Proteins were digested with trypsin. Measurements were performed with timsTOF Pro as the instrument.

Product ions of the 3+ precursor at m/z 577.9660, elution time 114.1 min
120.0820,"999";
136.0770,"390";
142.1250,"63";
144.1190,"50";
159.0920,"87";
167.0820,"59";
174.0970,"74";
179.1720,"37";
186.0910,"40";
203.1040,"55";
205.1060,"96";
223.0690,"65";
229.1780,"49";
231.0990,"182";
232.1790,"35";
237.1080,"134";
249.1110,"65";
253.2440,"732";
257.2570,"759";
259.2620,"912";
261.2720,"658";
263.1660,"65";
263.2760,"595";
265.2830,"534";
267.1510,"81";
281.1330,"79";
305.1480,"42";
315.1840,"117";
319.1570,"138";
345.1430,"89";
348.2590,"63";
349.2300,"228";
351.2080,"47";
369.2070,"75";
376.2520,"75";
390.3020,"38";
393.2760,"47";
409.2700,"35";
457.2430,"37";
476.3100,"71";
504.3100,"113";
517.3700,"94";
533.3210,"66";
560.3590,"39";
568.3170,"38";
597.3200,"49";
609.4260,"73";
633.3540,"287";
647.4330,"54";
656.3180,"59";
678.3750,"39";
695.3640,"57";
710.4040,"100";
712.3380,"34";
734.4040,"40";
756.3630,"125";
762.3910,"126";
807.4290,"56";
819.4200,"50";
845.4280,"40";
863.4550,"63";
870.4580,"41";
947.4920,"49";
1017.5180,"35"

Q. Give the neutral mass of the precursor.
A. (m/z − 1.00728) × 3 = 1730.876 Da.

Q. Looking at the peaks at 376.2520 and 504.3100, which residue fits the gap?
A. gap=128.0580; residue=glutamine (Q); residue mass=128.0586

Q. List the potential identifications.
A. [TMTpro]-AQEETITFFDAR
P(correct): 98%
Alternative assignments: none

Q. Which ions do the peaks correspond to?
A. 120.0820 = Imm-F; 319.1570 = y5-H2O++; 348.2590 = a1; 376.2520 = b1; 476.3100 = a2; 504.3100 = b2; 633.3540 = b3; 734.4040 = a4; 756.3630 = y6; 762.3910 = b4; 845.4280 = b5-H2O; 863.4550 = b5

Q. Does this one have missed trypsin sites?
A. Zero missed sites.

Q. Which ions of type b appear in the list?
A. b1, b2, b3, b4 and b5.

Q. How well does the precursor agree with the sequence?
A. m/z calculated: 577.9673. Resulting error: -2.2 ppm.